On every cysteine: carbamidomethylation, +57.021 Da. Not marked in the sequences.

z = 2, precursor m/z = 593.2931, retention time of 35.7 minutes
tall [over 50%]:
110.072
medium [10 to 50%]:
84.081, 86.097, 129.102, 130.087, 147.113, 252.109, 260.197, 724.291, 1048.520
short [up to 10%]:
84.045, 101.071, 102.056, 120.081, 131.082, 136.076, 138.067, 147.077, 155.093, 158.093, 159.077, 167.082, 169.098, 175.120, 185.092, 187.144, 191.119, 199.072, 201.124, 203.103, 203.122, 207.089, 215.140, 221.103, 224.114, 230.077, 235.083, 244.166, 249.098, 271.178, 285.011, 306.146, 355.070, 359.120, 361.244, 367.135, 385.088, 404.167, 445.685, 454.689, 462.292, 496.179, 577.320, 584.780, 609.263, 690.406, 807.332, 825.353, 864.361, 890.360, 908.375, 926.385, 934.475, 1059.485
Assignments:
84.05: immonium E-H2O
84.08: immonium K-NH3
86.10: immonium L/I
102.06: immonium E
110.07: immonium H
129.10: y1-H2O
130.09: y1-NH3
147.11: y1
185.09: internal TT-H2O
187.14: internal TI-CO
203.10: internal TT
215.14: internal TI
224.11: a2
230.08: internal ND
235.08: b2-NH3
252.11: b2
260.20: y2
359.12: internal NDE
361.24: y3
367.14: b3
404.17: b7-H2O²⁺
454.69: b8-H2O²⁺
462.29: y4
496.18: b4
577.32: y5
584.78: precursor-NH3²⁺
609.26: b5
690.41: y6
724.29: b6
807.33: b7-H2O
908.38: b8-H2O
926.39: b8
934.48: y8
1048.52: y9
Interpretation: HNDELDTTIK
Estimated confidence: very strong, 99%
Modified residues: none
Chemical formula: C49H80N14O20
Calculated mass: 1184.5673 Da

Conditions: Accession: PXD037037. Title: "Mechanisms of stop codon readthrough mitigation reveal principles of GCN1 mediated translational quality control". Species listed for the study: Caenorhabditis elegans and Homo sapiens. Proteins were digested with trypsin. Mass spectrometer: Q Exactive HF. Fragmentation method: HCD.